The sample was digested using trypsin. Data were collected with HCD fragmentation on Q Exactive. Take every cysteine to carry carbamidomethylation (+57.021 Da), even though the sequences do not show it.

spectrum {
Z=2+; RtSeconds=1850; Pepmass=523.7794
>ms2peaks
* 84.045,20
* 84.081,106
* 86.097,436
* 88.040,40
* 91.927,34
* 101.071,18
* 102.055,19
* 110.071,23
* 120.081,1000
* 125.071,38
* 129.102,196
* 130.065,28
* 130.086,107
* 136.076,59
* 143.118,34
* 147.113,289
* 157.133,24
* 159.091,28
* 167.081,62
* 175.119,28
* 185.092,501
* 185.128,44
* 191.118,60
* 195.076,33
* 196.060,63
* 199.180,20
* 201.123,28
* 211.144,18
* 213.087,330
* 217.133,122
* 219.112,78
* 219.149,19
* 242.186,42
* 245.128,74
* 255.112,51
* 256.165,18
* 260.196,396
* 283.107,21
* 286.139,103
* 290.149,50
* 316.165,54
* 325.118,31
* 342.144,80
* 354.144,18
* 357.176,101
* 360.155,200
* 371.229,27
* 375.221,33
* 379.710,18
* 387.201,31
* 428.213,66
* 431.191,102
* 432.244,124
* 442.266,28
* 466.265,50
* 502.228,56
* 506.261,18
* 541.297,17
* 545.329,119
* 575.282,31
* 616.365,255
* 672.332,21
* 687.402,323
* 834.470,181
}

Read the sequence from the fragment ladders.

The 2+ precursor ion, m/z 523.7794, has neutral mass 1045.544 Da.

y-ion ladder, read starting at the C-terminus, from H2O plus a proton (19.018):
y1 147.113: +128.095 = K
y2 260.196: +113.083 = L/I
y3 375.221: +115.025 = D
y4 432.244: +57.023 = G
y5 545.329: +113.085 = L/I
y6 616.365: +71.036 = A
y7 687.402: +71.037 = A
y8 834.470: +147.068 = F
Going from the last y ion to the whole peptide (MH+): 212.08 = a gap (could be D + P, in either order)

b ladder (N-terminus first), start = proton (1.007):
b2 213.087: +212.080 = a gap (could be D + P, in either order)
b3 360.155: +147.068 = F
b4 431.191: +71.036 = A
b5 502.228: +71.037 = A
b7 672.332: +170.104 = a gap (could be A + V, or G + L/I, in either order)
MH+ - H2O - last b ion: 356.21 = a gap, left open

Together the steps give <212.080>FAALGDLK, with each open stretch written as its mass. I and L are not distinguished.

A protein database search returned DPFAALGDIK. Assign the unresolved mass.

The gap of 212.080 is DP, calculated 212.080.
Calculated mass 1045.544 Da; observed 1045.544 Da.

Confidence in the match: 99%
What each peak is: Imm-K-NH3 84.081; Imm-L/I 86.097; a1 88.040; Imm-F 120.081; y1-H2O 129.102; y1-NH3 130.086; y1 147.113; int(AL-CO) 157.133; a2 185.092; int(AL) 185.128; int(FA-CO) 191.118; b2-H2O 195.076; b2 213.087; int(PF-CO) 217.133; int(FA) 219.112; y2-H2O 242.186; int(PF) 245.128; int(AAL) 256.165; y2 260.196; int(LGD) 286.139; int(FAA) 290.149; int(PFA) 316.165; b3-H2O 342.144; int(ALGD) 357.176; b3 360.155; y3 375.221; int(PFAA) 387.201; b4 431.191; y4 432.244; y9^2 466.265; b5 502.228; y5 545.329; y6 616.365; b7 672.332; y7 687.402; y8 834.470